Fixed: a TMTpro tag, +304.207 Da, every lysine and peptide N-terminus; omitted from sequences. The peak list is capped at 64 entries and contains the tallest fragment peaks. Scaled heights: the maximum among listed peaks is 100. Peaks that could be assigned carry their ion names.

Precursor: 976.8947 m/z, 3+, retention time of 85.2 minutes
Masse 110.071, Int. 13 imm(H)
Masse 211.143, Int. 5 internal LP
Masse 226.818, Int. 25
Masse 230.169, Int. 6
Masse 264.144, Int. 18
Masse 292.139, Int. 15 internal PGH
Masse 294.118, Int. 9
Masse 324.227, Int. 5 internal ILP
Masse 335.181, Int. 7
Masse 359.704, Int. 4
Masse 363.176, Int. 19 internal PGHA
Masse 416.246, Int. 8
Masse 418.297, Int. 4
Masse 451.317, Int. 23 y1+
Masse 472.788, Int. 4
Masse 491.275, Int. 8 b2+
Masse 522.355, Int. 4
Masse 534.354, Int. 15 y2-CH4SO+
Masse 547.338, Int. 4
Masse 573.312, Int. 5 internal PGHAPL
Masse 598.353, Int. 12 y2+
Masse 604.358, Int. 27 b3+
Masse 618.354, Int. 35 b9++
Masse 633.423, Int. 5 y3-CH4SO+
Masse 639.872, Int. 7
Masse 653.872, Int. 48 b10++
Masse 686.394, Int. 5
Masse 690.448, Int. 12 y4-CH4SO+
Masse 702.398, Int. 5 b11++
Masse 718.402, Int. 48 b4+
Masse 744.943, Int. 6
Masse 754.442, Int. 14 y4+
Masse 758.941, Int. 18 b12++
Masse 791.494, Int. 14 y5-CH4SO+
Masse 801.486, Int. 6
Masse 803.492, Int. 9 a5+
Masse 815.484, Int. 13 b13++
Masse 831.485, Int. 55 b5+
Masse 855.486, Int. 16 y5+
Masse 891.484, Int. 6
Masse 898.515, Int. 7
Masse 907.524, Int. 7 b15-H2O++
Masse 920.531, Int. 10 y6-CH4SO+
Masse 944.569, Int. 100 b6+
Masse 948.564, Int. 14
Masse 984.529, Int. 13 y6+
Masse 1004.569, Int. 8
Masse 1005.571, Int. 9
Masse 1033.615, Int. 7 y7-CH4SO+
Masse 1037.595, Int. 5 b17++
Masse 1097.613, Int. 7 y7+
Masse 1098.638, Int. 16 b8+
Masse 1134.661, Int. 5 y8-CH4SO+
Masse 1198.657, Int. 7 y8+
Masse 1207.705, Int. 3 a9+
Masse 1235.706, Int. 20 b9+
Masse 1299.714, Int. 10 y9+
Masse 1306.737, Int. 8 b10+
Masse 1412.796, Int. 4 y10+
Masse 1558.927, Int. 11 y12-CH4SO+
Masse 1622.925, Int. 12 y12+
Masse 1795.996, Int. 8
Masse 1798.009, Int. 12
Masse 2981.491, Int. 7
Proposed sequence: GELNILPGHAPLITTLETGVM[Oxidation]K (confidence 0.99)
Mods: oxidation on M21; Formula: C119[13C]14H224N28[15N]4O38S; Error: -1.0 ppm; Explained intensity: 79%; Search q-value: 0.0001; From protein: ATP synthase epsilon chain (atpC, Q6MGM8); Residues: 30-51; Taxon: Bdellovibrio bacteriovorus; Measured neutral mass: 2927.662 Da

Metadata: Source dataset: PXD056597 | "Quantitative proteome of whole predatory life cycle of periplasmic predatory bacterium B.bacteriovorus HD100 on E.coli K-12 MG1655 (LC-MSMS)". The analysed material came from Bdellovibrio bacteriovorus HD100. Proteins were cut into peptides with trypsin. Tandem mass spectra were obtained on Orbitrap Fusion Lumos.